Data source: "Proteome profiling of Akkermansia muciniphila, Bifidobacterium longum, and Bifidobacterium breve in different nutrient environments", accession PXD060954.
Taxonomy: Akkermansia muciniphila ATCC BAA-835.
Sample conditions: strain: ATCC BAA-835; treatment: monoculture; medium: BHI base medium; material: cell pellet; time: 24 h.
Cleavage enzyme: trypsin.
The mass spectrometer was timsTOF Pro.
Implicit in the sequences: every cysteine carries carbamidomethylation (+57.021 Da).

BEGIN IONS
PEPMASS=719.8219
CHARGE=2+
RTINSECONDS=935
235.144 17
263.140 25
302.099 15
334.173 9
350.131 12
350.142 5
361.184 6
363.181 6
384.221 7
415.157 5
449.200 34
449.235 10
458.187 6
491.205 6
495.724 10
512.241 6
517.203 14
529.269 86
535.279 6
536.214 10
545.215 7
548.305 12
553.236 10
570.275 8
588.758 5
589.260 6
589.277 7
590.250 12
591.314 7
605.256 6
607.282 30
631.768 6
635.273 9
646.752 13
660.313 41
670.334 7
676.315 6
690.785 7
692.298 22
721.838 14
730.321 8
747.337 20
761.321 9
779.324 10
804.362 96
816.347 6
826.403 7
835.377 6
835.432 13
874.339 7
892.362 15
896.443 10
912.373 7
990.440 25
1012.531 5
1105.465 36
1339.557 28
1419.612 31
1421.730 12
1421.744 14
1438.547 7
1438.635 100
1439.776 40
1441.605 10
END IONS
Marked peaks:
- y3, 361.184
- y5, 529.269
- y6, 660.313
- y7, 747.337
- y8, 804.362
- y9, 990.440
- y9++, 495.724
- y10, 1105.465
- y10++, 553.236
- y11++, 588.758
- y12, 1339.557
- b2, 263.140
- b3, 334.173
- b4, 449.200
- b5, 635.273
- b6, 692.298
- b7, 779.324
- y5-NH3, 512.241
- y7-NH3, 730.321
- b7-H2O, 761.321
- b8-H2O, 892.362
- a2, 235.144
- a5, 607.282
- parent, 1438.635
- int(YAD), 350.131
- y11++ isotope, 589.260
Rank 1: VYADWGSMPAN(deam)AR [90%]
PTMs: deamidation on N11
Matched intensity: 64%
Backbone bonds with an ion: 9 of 12
Protein's organism: Akkermansia muciniphila
Neutral mass: 1437.629 Da
Order not shown by the fragments: P9-A10, N11-R13